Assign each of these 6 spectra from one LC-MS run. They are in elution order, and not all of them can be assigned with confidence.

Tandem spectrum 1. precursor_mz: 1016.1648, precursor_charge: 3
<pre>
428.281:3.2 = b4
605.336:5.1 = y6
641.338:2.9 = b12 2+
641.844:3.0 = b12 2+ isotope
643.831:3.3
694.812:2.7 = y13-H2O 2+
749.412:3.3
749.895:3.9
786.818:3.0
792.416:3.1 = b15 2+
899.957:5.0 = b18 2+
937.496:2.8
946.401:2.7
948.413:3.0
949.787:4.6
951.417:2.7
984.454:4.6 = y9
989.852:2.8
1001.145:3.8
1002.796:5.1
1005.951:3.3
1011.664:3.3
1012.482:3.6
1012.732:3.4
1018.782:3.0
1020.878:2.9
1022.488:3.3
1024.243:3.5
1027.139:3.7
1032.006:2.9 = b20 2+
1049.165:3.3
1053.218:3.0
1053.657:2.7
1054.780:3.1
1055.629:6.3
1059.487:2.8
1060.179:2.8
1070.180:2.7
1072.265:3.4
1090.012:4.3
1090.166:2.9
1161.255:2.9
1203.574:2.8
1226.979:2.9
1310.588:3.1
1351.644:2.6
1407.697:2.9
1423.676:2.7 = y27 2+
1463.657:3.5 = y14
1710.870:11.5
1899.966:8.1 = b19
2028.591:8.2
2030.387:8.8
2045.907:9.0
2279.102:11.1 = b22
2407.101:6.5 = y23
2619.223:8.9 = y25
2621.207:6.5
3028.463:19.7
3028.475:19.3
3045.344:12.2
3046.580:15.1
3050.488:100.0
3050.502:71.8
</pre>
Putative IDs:
1. VTVKPN[Deamidated]GKPVMENTSGASTYTDYTGVNSK (prob. 0.70)
2. VTVKPNGKPVMEN[Deamidated]TSGASTYTDYTGVNSK (prob. 0.15)
The site of the modification is ambiguous.
Neutral mass: 3045.473 Da

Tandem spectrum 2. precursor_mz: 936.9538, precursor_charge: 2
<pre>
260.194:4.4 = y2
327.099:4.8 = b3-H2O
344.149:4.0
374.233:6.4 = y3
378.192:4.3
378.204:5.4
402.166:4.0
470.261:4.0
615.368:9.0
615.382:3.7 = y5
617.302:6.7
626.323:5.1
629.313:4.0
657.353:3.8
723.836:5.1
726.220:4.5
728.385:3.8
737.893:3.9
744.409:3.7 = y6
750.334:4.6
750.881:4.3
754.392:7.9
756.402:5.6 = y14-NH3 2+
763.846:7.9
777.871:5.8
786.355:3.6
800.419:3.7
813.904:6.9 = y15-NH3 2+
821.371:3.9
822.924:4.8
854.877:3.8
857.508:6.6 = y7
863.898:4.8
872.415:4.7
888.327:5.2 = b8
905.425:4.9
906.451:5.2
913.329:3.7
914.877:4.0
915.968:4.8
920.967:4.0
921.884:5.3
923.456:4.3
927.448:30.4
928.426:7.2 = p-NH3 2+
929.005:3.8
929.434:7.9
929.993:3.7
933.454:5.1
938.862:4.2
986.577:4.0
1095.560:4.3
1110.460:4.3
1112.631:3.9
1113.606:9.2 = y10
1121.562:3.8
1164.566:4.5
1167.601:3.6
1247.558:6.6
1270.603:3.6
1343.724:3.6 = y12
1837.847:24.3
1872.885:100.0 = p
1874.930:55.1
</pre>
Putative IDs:
1. NDN[Deamidated]GQTEQGALQ[Deamidated]QLNIK (prob. 0.45)
2. NDNGQ[Deamidated]TEQGALQ[Deamidated]QLNIK (prob. 0.15)
The site of the modification is ambiguous.
Neutral mass: 1871.893 Da

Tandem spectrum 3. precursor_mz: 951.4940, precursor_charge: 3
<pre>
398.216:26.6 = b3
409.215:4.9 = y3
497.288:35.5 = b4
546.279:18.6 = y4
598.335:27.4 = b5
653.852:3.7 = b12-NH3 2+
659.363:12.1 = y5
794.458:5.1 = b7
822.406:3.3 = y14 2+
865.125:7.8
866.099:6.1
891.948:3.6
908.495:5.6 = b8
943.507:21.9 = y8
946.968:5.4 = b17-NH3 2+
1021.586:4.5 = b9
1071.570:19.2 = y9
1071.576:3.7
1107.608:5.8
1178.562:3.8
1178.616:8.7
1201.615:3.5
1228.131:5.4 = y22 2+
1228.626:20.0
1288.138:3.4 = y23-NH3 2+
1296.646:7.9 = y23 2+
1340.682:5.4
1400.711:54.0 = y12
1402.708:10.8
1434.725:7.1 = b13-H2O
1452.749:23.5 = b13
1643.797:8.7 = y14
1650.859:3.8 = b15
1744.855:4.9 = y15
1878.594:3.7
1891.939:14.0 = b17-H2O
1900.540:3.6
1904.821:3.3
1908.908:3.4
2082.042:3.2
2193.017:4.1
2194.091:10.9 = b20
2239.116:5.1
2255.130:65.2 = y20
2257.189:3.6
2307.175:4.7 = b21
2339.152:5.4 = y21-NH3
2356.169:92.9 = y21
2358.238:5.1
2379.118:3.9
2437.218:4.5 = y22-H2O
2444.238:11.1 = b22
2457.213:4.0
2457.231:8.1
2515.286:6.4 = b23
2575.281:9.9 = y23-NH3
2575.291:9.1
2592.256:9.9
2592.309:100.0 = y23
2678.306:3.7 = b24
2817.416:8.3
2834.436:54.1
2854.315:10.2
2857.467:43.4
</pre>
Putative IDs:
1. FIHVTPVNLSTNQ[Deamidated]PTMQGNIIHAYR (prob. 0.65)
2. FIHVTPVNLSTN[Deamidated]QPTMQGNIIHAYR (prob. 0.35)
The site of the modification is ambiguous.
Neutral mass: 2851.460 Da

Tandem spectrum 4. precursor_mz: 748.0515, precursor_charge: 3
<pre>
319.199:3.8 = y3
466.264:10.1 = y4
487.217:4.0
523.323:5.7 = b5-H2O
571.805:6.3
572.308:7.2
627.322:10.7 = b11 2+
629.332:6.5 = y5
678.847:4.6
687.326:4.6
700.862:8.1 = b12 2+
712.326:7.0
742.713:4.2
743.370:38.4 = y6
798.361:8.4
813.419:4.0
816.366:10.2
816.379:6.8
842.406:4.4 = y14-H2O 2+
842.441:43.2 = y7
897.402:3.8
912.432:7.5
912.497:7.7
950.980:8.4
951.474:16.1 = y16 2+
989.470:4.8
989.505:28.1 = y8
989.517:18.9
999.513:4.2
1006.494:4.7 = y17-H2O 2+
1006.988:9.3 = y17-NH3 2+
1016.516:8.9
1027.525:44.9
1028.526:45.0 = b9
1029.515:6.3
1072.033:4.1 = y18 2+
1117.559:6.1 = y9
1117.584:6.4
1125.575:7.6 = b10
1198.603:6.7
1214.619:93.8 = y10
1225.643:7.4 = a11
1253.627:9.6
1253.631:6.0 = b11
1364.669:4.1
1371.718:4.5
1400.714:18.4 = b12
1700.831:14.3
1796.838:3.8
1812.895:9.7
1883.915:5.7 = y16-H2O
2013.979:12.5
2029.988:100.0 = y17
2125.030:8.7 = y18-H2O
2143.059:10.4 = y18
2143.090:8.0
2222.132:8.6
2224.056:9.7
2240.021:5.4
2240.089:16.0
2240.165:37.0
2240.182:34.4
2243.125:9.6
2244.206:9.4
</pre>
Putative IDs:
1. VIQSIKN[Deamidated]EDPQFVNYFTAK (prob. 0.70)
2. VIQ[Deamidated]SIKNEDPQFVNYFTAK (prob. 0.20)
The site of the modification is ambiguous.
Neutral mass: 2241.133 Da

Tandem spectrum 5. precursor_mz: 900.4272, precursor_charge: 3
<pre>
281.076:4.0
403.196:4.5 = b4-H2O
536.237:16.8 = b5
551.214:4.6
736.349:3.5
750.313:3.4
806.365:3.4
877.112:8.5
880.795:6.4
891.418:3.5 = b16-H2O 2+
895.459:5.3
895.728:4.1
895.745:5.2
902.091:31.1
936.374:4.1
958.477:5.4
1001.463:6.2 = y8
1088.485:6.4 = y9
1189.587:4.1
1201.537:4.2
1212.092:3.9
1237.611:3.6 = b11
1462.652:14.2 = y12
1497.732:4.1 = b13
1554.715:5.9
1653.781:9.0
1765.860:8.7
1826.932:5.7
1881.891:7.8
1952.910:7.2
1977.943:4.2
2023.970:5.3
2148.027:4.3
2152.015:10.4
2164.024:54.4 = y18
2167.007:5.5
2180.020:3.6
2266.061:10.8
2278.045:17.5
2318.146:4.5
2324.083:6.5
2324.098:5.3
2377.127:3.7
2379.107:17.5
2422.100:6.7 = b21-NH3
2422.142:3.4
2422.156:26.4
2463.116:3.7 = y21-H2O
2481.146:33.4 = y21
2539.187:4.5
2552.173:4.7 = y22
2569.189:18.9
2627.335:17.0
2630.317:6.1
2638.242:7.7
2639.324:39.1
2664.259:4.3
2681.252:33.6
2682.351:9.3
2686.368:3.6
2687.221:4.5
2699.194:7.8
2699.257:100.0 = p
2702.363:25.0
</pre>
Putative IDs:
1. FATTDPLSEKFPYNSTYAFQ[Deamidated]ENK (prob. 0.40)
2. FATTDPLSEKFPYNSTYAFQEN[Deamidated]K (prob. 0.30)
The site of the modification is ambiguous.
Neutral mass: 2698.260 Da

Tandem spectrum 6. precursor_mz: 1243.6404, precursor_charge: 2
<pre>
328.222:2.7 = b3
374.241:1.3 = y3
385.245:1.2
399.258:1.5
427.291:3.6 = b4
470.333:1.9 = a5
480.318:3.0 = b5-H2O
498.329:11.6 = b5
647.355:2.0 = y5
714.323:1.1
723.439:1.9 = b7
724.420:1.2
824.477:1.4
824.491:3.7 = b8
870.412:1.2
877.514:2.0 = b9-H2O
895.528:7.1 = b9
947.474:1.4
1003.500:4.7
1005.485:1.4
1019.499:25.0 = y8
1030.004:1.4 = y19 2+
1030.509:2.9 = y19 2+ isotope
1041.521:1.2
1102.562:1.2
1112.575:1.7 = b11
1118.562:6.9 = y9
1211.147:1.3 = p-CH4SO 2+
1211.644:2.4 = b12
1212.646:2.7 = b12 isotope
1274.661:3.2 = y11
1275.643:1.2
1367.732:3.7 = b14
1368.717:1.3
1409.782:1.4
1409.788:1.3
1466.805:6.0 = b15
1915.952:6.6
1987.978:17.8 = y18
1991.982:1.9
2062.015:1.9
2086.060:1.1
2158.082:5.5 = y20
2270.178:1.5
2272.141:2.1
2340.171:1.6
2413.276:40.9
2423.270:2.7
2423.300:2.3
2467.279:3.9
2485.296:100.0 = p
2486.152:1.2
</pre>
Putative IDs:
1. TLIVAPQTAGC[Carbamidomethyl]VGVVPM[Oxidation]QC[Carbamidomethyl]LQVK as its M+1 isotope (prob. 0.90)
Monoisotopic mass: 2484.2903 Da
Bonds covered: 12 of 22
Neutral mass: 2485.266 Da (M+1 peak)
Residues whose order the peaks leave open: T1-I3, P6-Q7, G10-C11, G13-V14, P16-Q18, C19-L20, Q21-K23

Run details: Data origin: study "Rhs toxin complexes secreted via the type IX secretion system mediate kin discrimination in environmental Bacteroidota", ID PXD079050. The biological material was derived from Chryseobacterium nematophagum. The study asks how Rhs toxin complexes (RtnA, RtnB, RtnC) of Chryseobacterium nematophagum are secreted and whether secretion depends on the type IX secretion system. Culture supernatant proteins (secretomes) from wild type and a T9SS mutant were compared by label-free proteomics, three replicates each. Experimental condition: material: culture supernatant (secreted proteins); genotype: wild type; time: overnight culture; extract: TCA precipitation. Proteolysis was carried out with trypsin. Which instrument? timsTOF HT.